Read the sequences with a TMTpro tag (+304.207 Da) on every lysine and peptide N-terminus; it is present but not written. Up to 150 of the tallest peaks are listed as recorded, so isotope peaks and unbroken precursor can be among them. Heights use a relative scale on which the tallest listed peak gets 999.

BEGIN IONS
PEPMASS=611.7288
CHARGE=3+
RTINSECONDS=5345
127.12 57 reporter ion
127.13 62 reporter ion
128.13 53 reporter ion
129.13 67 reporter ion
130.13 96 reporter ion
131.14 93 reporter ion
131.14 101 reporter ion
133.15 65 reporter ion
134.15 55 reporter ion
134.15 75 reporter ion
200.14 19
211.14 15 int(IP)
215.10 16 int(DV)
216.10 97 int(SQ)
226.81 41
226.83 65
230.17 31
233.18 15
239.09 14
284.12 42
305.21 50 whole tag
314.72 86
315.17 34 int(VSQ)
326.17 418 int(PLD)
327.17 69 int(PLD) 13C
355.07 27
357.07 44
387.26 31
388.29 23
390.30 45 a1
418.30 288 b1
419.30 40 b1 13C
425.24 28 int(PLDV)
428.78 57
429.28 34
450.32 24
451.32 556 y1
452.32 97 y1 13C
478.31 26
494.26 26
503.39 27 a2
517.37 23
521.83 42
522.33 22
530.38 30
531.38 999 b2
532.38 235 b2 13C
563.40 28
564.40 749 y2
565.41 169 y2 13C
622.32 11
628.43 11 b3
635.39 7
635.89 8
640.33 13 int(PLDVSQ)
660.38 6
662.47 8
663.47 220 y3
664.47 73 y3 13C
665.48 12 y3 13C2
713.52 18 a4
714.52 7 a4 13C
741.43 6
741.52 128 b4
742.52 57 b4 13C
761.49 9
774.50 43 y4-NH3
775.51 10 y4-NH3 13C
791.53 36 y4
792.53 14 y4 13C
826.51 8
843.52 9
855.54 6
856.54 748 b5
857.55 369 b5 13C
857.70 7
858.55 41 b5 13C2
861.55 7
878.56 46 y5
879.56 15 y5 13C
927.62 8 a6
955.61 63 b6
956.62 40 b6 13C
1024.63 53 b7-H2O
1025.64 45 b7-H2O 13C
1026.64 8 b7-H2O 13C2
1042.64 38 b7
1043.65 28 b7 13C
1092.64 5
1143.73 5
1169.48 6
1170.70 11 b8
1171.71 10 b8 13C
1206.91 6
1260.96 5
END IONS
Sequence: IIPLDVSQVLK
Estimated confidence: high, 99%
Modified residues: only the fixed ones; Error: +0.7 ppm; Explained intensity: 89%; Bond coverage: 10 of 10; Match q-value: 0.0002; Organism: Bdellovibrio bacteriovorus; Precursor neutral mass: 1832.165 Da; Stretches of unproven order: none

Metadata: Sample source (organism): Bdellovibrio bacteriovorus HD100. Recorded for this sample: strain: HD100 and K-12 MG1655; material: cell pellet; genotype: wild type; medium: Ca/HEPES buffer. Digestion: trypsin. The spectra were recorded on Orbitrap Fusion Lumos.